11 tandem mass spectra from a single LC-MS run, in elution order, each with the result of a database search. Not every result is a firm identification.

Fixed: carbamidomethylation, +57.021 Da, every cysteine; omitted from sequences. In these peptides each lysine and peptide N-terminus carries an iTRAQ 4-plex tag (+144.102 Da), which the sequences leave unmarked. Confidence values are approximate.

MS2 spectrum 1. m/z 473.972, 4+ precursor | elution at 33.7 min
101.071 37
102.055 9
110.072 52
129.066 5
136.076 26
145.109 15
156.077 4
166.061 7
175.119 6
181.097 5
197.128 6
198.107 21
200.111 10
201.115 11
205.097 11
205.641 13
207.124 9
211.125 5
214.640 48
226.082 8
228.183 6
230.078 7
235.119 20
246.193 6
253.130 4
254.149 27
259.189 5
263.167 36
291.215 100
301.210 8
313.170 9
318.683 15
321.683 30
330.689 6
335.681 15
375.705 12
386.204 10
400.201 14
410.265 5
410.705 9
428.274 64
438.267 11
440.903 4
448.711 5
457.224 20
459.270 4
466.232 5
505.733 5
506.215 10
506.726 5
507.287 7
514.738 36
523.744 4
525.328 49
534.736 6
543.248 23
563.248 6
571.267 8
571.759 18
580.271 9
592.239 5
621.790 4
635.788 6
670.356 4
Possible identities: {"RHS[Phospho]YENDGGQPHK": "99%"}
PTMs: phosphorylation on S3 | Intensity explained: 73% | Bonds covered: 7 of 12
Annotated peaks: 291.215 -> y1; 428.274 -> y2; 214.640 -> y2++; 525.328 -> y3; 263.167 -> y3++; 301.210 -> b1; 438.267 -> b2; 506.215 -> b6++; 592.239 -> b8++; 410.265 -> y2-H2O; 318.683 -> y4-NH3++; 375.705 -> y6-NH3++; 211.125 -> b2-NH3++; 507.287 -> b3-H3PO4; 254.149 -> b3-H3PO4++; 670.356 -> b4-H3PO4; 335.681 -> b4-H3PO4++; 400.201 -> b5-H3PO4++; 457.224 -> b6-H3PO4++; 514.738 -> b7-H3PO4++; 543.248 -> b8-H3PO4++; 571.759 -> b9-H3PO4++; 635.788 -> b10-H3PO4++; 207.124 -> internal PH-CO; 230.078 -> internal ND; 235.119 -> internal PH; 101.071 -> imm. Q; 102.055 -> imm. E; 110.072 -> imm. H; 136.076 -> imm. Y; 145.109 -> intact tag

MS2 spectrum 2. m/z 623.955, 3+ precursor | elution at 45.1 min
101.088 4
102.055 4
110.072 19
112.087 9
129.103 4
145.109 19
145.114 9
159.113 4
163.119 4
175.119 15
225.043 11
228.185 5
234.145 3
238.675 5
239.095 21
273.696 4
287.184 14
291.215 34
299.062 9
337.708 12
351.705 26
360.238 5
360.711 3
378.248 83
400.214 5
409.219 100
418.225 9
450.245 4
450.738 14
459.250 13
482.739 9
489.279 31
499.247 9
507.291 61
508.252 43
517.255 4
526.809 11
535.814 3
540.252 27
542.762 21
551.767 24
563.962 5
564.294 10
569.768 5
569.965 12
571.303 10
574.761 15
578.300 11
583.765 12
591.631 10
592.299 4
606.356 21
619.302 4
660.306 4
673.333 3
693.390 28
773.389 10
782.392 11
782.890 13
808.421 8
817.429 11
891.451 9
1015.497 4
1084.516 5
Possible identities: {"SKS[Phospho]EDM[Oxidation]DSVESK": "55%", "S[Phospho]KSEDM[Oxidation]DSVESK": "40%"}
Same sequence; the site is what is uncertain.
Annotated peaks (top candidate): 291.215 -> y1; 378.248 -> y2; 507.291 -> y3; 606.356 -> y4; 693.390 -> y5; 808.421 -> y6; 360.238 -> y2-H2O; 489.279 -> y3-H2O; 891.451 -> y7-CH4SO; 287.184 -> b3-H3PO4++; 351.705 -> b4-H3PO4++; 817.429 -> b5-H3PO4; 409.219 -> b5-H3PO4++; 482.739 -> b6-H3PO4++; 540.252 -> b7-H3PO4++; 583.765 -> b8-H3PO4++; 102.055 -> imm. E; 145.109 -> intact tag

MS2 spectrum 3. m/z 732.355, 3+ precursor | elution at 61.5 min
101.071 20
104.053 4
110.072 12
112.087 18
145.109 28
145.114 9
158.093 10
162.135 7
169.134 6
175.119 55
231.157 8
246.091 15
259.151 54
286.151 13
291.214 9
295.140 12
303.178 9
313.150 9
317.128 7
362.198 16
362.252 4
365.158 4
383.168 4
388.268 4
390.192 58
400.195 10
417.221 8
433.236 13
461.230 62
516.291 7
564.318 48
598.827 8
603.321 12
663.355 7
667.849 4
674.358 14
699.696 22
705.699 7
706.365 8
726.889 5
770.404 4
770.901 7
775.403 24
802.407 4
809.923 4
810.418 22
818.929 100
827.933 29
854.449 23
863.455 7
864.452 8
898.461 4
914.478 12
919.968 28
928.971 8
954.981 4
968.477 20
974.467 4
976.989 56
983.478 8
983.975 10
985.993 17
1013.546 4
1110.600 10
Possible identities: {"NMAPSQQS[Phospho]PVRTASVNQR": "98%"}
PTMs: phosphorylation on S8 | Intensity explained: 70% | Bonds covered: 11 of 17
Annotated peaks: 175.119 -> y1; 303.178 -> y2; 417.221 -> y3; 516.291 -> y4; 603.321 -> y5; 674.358 -> y6; 775.403 -> y7; 564.318 -> y10++; 259.151 -> b1; 390.192 -> b2; 461.230 -> b3; 158.093 -> y1-NH3; 286.151 -> y2-NH3; 400.195 -> y3-NH3; 914.478 -> y8-NH3; 1013.546 -> y9-NH3; 1110.600 -> y10-NH3; 598.827 -> y11-H3PO4++; 726.889 -> y13-H3PO4++; 770.404 -> y14-H3PO4++; 818.929 -> y15-H3PO4++; 854.449 -> y16-H3PO4++; 919.968 -> y17-H3PO4++; 231.157 -> a1; 362.198 -> a2; 433.236 -> a3; 699.696 -> prec-H3PO4+++; 295.140 -> internal PSQ-H2O; 313.150 -> internal PSQ; 101.071 -> imm. Q; 104.053 -> imm. M; 112.087 -> imm. R-NH3; 145.109 -> intact tag; 770.901 -> y14-H3PO4++ isotope

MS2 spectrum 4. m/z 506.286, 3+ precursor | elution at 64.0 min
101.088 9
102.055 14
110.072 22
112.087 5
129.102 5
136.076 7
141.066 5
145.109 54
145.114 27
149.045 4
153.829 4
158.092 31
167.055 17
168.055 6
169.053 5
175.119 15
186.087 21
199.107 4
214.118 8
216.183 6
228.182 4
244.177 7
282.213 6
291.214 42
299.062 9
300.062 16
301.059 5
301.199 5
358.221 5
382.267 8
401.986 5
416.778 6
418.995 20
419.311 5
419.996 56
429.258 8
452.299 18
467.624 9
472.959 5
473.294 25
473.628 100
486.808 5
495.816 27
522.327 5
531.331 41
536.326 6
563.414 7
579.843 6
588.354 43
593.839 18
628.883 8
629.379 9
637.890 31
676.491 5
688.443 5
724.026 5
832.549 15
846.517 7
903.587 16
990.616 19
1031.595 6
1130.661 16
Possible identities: {"VNASAS[Phospho]SLKK": "80%", "VNASASS[Phospho]LKK": "15%"}
Same sequence; the site is what is uncertain.
Annotated peaks (top candidate): 291.214 -> y1; 563.414 -> y2; 282.213 -> y2++; 676.491 -> y3; 382.267 -> y4++; 244.177 -> b1; 358.221 -> b2; 429.258 -> b3; 832.549 -> y5-H3PO4; 416.778 -> y5-H3PO4++; 903.587 -> y6-H3PO4; 452.299 -> y6-H3PO4++; 990.616 -> y7-H3PO4; 495.816 -> y7-H3PO4++; 531.331 -> y8-H3PO4++; 588.354 -> y9-H3PO4++; 216.183 -> a1; 473.628 -> prec-H3PO4+++; 158.092 -> internal NA-CO; 186.087 -> internal NA; 145.109 -> intact tag

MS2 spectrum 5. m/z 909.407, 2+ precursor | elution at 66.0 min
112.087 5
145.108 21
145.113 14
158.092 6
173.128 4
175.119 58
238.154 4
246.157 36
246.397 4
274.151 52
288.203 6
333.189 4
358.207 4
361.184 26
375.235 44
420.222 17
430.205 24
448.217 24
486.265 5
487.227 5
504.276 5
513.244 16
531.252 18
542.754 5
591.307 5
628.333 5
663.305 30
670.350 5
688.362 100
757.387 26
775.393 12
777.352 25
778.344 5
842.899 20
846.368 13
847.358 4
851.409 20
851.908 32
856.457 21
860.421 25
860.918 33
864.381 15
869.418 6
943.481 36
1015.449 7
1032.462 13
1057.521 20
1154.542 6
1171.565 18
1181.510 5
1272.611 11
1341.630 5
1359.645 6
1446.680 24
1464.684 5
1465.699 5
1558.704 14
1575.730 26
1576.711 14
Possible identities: {"ESSTNNSVS[Phospho]PSESLR": "99%"}
PTMs: phosphorylation on S9 | Intensity explained: 77% | Bonds covered: 12 of 14
Annotated peaks: 175.119 -> y1; 288.203 -> y2; 375.235 -> y3; 504.276 -> y4; 591.307 -> y5; 688.362 -> y6; 274.151 -> b1; 361.184 -> b2; 448.217 -> b3; 663.305 -> b5; 777.352 -> b6; 864.381 -> b7; 158.092 -> y1-NH3; 358.207 -> y3-NH3; 486.265 -> y4-H2O; 670.350 -> y6-H2O; 757.387 -> y7-H3PO4; 856.457 -> y8-H3PO4; 943.481 -> y9-H3PO4; 1057.521 -> y10-H3PO4; 1171.565 -> y11-H3PO4; 1272.611 -> y12-H3PO4; 1359.645 -> y13-H3PO4; 1446.680 -> y14-H3PO4; 430.205 -> b3-H2O; 531.252 -> b4-H2O; 846.368 -> b7-H2O; 847.358 -> b7-NH3; 1032.462 -> b9-H3PO4; 246.157 -> a1; 333.189 -> a2; 420.222 -> a3; 860.421 -> prec-H3PO4++; 112.087 -> imm. R-NH3; 145.108 -> intact tag; 860.918 -> prec-H3PO4++ isotope

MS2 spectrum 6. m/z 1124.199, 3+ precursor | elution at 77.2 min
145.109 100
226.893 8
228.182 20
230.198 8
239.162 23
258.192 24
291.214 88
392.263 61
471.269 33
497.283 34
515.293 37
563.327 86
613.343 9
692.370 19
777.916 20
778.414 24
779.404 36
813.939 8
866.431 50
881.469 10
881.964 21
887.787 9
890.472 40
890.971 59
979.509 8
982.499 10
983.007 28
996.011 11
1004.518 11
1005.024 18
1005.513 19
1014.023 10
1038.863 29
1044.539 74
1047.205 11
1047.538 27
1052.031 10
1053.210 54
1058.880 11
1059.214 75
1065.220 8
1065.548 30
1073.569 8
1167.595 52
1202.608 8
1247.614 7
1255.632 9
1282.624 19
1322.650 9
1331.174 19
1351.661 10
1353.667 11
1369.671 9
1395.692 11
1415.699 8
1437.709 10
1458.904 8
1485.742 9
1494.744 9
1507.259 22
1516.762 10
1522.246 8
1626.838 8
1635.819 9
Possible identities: {"LSTS[Phospho]PATRDEAAS[Phospho]PGAKDTSLSSEGNTK": "45%", "LSTS[Phospho]PAT[Phospho]RDEAASPGAKDTSLSSEGNTK": "30%", "LST[Phospho]SPATRDEAAS[Phospho]PGAKDTSLSSEGNTK": "5%"}
Same sequence; the site is what is uncertain.
Annotated peaks (top candidate): 291.214 -> y1; 392.263 -> y2; 563.327 -> y4; 692.370 -> y5; 779.404 -> y6; 866.431 -> y7; 979.509 -> y8; 1167.595 -> y10; 1282.624 -> y11; 777.916 -> y12++; 890.472 -> y15++; 258.192 -> b1; 881.469 -> y15-H2O++; 881.964 -> y15-NH3++; 515.293 -> b4-H3PO4; 1255.632 -> b11-H3PO4; 1247.614 -> b22-H3PO4++; 230.198 -> a1; 613.343 -> internal PGAKD; 145.109 -> intact tag; 778.414 -> y12++ isotope; 890.971 -> y15++ isotope

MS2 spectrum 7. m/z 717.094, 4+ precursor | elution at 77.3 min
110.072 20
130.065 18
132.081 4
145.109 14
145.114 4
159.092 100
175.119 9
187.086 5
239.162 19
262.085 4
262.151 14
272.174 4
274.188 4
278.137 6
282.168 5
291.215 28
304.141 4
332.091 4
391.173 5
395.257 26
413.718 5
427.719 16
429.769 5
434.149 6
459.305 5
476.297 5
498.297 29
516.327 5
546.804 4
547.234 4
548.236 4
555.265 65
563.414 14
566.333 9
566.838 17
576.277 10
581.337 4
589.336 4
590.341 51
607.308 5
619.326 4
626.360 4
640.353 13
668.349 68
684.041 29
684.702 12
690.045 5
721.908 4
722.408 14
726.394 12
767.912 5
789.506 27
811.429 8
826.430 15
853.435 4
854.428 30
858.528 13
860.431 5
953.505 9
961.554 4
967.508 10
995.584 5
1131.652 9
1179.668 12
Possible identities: {"HGTDLWIDSM[Oxidation]NSAPSHS[Phospho]PEKK": "99%"}
PTMs: oxidation on M10 and phosphorylation on S17 | Intensity explained: 68% | Bonds covered: 8 of 20
Annotated peaks: 291.215 -> y1; 563.414 -> y2; 789.506 -> y4; 395.257 -> y4++; 282.168 -> b1; 555.265 -> b4; 278.137 -> b4++; 668.349 -> b5; 854.428 -> b6; 427.719 -> b6++; 967.508 -> b7; 274.188 -> y1-NH3; 858.528 -> y5-H3PO4; 429.769 -> y5-H3PO4++; 995.584 -> y6-H3PO4; 498.297 -> y6-H3PO4++; 1179.668 -> y8-H3PO4; 590.341 -> y8-H3PO4++; 726.394 -> y11-H3PO4++; 576.277 -> b9-H2O++; 640.353 -> a5; 826.430 -> a6; 262.085 -> internal M[Oxidation]N; 110.072 -> imm. H; 159.092 -> imm. W; 145.109 -> intact tag

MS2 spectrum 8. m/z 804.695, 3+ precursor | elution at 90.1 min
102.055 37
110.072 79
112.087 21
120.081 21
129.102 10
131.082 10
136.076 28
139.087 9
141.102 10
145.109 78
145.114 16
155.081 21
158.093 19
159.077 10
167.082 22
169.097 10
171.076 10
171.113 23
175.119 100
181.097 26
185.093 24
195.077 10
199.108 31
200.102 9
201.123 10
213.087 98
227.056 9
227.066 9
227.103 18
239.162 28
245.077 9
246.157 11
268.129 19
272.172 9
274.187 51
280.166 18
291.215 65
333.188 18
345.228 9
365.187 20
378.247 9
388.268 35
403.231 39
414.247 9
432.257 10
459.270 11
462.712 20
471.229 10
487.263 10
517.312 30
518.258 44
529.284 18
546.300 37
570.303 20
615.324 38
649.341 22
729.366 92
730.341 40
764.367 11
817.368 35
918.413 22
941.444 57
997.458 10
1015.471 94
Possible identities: {"SLSNS[Phospho]NPDISGTPTSPDDEVR": "99%"}
PTMs: phosphorylation on S5 | Intensity explained: 63% | Bonds covered: 11 of 20
Annotated peaks: 175.119 -> y1; 274.187 -> y2; 403.231 -> y3; 518.258 -> y4; 730.341 -> y6; 817.368 -> y7; 918.413 -> y8; 1015.471 -> y9; 345.228 -> b2; 432.257 -> b3; 546.300 -> b4; 158.093 -> y1-NH3; 997.458 -> y9-H2O; 414.247 -> b3-H2O; 615.324 -> b5-H3PO4; 729.366 -> b6-H3PO4; 941.444 -> b8-H3PO4; 131.082 -> internal GT-CO; 159.077 -> internal GT; 167.082 -> internal SP-H2O; 171.113 -> internal TP-CO; 181.097 -> internal TP-H2O; 185.093 -> internal SP; 199.108 -> internal TP; 201.123 -> internal LS; 213.087 -> internal PD; 227.066 -> internal DE-H2O; 245.077 -> internal DE; 102.055 -> imm. E; 112.087 -> imm. R-NH3; 145.109 -> intact tag

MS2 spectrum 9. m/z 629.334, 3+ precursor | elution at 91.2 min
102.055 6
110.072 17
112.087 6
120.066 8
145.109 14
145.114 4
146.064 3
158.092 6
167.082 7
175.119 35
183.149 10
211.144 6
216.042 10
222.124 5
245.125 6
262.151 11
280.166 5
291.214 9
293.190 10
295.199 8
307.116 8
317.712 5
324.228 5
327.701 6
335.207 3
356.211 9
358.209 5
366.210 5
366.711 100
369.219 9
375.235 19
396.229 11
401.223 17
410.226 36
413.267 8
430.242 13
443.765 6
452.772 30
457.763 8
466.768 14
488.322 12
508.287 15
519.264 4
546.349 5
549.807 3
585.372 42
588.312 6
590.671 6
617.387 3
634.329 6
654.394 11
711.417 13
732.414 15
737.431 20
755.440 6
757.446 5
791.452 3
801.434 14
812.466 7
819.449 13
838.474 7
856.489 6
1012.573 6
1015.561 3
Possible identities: {"EKADSLTTS[Phospho]PILSR": "95%"}
PTMs: phosphorylation on S9 | Intensity explained: 64% | Bonds covered: 10 of 13
Annotated peaks: 175.119 -> y1; 262.151 -> y2; 375.235 -> y3; 488.322 -> y4; 585.372 -> y5; 293.190 -> y5++; 546.349 -> b2; 617.387 -> b3; 732.414 -> b4; 366.711 -> b4++; 819.449 -> b5; 410.226 -> b5++; 466.768 -> b6++; 158.092 -> y1-NH3; 245.125 -> y2-NH3; 358.209 -> y3-NH3; 654.394 -> y6-H3PO4; 327.701 -> y6-H3PO4++; 755.440 -> y7-H3PO4; 856.489 -> y8-H3PO4; 801.434 -> b5-H2O; 401.223 -> b5-H2O++; 457.763 -> b6-H2O++; 1015.561 -> b7-H2O; 508.287 -> b7-H2O++; 791.452 -> a5; 183.149 -> internal PI-CO; 211.144 -> internal PI; 324.228 -> internal PIL; 102.055 -> imm. E; 112.087 -> imm. R-NH3; 145.109 -> intact tag

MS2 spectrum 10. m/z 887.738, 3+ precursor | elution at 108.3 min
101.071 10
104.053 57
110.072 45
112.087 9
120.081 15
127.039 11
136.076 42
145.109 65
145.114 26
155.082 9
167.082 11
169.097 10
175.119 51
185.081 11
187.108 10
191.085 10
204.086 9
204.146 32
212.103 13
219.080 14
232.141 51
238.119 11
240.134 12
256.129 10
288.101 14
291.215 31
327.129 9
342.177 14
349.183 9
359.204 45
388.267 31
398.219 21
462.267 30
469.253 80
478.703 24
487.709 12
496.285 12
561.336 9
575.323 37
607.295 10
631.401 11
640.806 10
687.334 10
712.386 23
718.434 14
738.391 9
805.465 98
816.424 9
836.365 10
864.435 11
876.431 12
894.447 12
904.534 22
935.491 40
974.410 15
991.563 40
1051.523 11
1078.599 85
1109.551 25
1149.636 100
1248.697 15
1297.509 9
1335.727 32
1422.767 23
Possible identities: {"SPS[Phospho]ASS[Phospho]LSSMSSVASSVSSKPSR": "50%", "SPS[Phospho]AS[Phospho]SLSSMSSVASSVSSKPSR": "35%", "SPSAS[Phospho]S[Phospho]LSSMSSVASSVSSKPSR": "10%"}
Same sequence; the site is what is uncertain.
Annotated peaks (top candidate): 175.119 -> y1; 359.204 -> y3; 631.401 -> y4; 718.434 -> y5; 805.465 -> y6; 904.534 -> y7; 991.563 -> y8; 496.285 -> y8++; 1078.599 -> y9; 1149.636 -> y10; 575.323 -> y10++; 1248.697 -> y11; 1335.727 -> y12; 1422.767 -> y13; 864.435 -> y16++; 232.141 -> b1; 342.177 -> y3-NH3; 398.219 -> b3-H3PO4; 469.253 -> b4-H3PO4; 836.365 -> b7-H3PO4; 204.146 -> a1; 169.097 -> internal SV-H2O; 187.108 -> internal SV; 191.085 -> internal SM-CO; 219.080 -> internal SM; 104.053 -> imm. M; 112.087 -> imm. R-NH3; 145.109 -> intact tag

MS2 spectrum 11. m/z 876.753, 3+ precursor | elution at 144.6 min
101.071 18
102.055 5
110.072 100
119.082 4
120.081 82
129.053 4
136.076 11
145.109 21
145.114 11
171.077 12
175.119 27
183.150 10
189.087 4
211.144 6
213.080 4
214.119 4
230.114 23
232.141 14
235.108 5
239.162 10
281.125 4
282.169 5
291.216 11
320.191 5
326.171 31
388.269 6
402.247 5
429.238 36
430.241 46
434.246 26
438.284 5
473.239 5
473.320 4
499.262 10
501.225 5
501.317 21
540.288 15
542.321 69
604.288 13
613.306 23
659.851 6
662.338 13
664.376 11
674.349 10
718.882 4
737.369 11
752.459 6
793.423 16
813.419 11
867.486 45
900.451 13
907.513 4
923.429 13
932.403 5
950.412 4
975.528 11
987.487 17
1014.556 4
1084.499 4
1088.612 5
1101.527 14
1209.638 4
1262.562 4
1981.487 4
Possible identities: {"HFLPLDFSTQVNSSSLNS[Phospho]PTGR": "90%"}
PTMs: phosphorylation on S18 | Intensity explained: 72% | Bonds covered: 10 of 21
Annotated peaks: 175.119 -> y1; 232.141 -> y2; 430.241 -> y4; 282.169 -> b1; 429.238 -> b2; 542.321 -> b3; 320.191 -> b4++; 752.459 -> b5; 867.486 -> b6; 434.246 -> b6++; 1014.556 -> b7; 499.262 -> y5-H3PO4; 613.306 -> y6-H3PO4; 813.419 -> y8-H3PO4; 900.451 -> y9-H3PO4; 987.487 -> y10-H3PO4; 1101.527 -> y11-H3PO4; 171.077 -> internal ST-H2O; 183.150 -> internal LP-CO; 189.087 -> internal ST; 211.144 -> internal LP; 214.119 -> internal VN; 230.114 -> internal TQ; 235.108 -> internal FS; 326.171 -> internal PLD; 473.239 -> internal PLDF; 101.071 -> imm. Q; 110.072 -> imm. H; 120.081 -> imm. F; 145.109 -> intact tag

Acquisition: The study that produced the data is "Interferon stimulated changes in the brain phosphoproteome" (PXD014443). The material is from Mus musculus. Sample conditions: material: primary astrocytes; extract: singly phosphorylated peptides; fraction: 2. Proteolysis: trypsin. Instrument for these spectra: Q Exactive.